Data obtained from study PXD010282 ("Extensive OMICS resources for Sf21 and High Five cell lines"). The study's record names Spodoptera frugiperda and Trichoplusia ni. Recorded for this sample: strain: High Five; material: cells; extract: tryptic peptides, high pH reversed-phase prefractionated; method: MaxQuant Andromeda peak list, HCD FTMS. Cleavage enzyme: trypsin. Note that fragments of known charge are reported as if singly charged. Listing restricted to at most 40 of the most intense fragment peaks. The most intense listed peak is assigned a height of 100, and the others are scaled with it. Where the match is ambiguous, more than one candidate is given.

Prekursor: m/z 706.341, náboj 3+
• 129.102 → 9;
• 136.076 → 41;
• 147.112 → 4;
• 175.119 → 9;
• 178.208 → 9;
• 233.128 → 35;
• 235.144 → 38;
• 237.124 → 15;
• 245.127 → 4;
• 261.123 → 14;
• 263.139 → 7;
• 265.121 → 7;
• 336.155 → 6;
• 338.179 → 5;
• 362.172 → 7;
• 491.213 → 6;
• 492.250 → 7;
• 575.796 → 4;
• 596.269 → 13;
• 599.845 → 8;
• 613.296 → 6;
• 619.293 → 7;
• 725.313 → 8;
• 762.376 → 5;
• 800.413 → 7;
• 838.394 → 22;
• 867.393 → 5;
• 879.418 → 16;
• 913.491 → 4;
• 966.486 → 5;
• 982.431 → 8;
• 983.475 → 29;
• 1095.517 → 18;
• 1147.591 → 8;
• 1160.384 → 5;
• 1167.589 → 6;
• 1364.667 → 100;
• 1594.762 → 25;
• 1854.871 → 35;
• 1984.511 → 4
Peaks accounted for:
| m/z | ion |
|---|---|
| 1364.67 | y11 |
| 136.08 | immonium Y |
| 235.14 | a2 |
| 1854.87 | y15 |
| 233.13 | int. PY-CO |
| 1594.76 | y13 |
| 838.39 | y6 |
| 1095.52 | y8 |
| 879.42 | y14++ |
| 237.12 | int. YT-CO |
| 261.12 | int. PY |
| 596.27 | y4 |
| 175.12 | y1 |
| 725.31 | y5 |
| 362.17 | int. PYT |
| 265.12 | int. YT |
| 263.14 | b2 |
| 491.21 | int. PYTE |
| 966.49 | y7 |
| 338.18 | y2 |
| 245.13 | b2-H2O |
Candidate: YVPYTEPTAEKLEEEYR (confidence 99%)
Modifications: none
Monoisotopic mass: 2116.0001 Da
Protein match: Uncharacterized protein LOC113508942 isoform X1 (LOC113508942, A0A7E5X5Q3)
Position in protein: 1924-1940
Taxon: Trichoplusia ni
Observed mass: 2116.001 Da